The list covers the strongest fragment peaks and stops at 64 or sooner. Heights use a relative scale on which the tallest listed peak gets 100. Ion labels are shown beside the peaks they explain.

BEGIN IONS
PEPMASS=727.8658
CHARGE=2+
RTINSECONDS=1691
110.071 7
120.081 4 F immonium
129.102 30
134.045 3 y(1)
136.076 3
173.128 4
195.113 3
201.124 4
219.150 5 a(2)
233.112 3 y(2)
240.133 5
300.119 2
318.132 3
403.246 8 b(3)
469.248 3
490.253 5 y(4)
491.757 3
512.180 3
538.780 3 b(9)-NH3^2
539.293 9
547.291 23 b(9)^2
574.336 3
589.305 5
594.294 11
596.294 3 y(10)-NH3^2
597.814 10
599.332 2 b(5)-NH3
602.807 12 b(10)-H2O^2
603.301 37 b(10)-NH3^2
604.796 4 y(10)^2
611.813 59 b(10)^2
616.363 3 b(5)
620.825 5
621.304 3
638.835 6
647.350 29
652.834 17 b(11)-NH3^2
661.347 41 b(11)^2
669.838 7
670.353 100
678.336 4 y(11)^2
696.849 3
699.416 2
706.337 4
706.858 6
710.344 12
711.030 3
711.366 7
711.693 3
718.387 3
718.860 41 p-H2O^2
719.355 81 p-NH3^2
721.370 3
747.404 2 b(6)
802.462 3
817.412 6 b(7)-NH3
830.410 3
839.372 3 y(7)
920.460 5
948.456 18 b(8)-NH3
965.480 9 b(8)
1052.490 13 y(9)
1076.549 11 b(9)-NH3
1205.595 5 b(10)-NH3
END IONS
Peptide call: VFRGRMSMKEVD
Confidence: 0.99
Mods: none | Molecular formula: C61H103N19O18S2 | Matched intensity: 57% | Residues the ladder does not order: G4-R5, S7-M8

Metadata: Species in the dataset: Escherichia coli and Homo sapiens. The experiment did not involve protease digestion of the sample. Measured on Orbitrap Exploris 480 (HCD).